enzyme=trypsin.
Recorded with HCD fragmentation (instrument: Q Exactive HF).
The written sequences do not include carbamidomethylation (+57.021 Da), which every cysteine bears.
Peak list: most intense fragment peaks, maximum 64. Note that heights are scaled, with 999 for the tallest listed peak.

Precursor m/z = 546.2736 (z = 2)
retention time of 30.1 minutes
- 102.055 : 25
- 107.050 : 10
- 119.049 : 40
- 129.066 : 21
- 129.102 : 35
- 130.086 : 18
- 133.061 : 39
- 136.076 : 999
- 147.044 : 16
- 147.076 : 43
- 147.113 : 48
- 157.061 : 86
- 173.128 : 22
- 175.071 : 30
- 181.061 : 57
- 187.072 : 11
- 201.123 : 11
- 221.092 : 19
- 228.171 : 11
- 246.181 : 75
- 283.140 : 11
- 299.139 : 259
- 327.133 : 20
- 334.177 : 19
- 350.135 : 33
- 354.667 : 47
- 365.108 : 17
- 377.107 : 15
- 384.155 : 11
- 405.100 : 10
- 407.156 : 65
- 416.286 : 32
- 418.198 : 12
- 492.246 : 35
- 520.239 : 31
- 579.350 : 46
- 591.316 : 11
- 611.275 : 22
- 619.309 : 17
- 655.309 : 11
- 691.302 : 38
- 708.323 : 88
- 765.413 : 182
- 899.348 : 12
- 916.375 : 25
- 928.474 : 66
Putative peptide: YYGEYGIVK, very strong, 99%
Modified residues: none
Theoretical neutral mass: 1090.5335 Da
Error: -0.8 ppm
Backbone bonds with an ion: 7 of 8
Measured neutral mass: 1090.533 Da
Order taken from the database: G6-I7
Ion assignments: 102.06 is imm. E | 129.10 is y1-H2O | 130.09 is y1-NH3 | 136.08 is imm. Y | 147.11 is y1 | 187.07 is int GE | 221.09 is int YG | 228.17 is y2-H2O | 246.18 is y2 | 299.14 is a2 | 327.13 is b2 | 334.18 is int YGI | 350.14 is int YGE | 384.16 is b3 | 407.16 is int GEYG | 416.29 is y4 | 579.35 is y5 | 765.41 is y7 | 928.47 is y8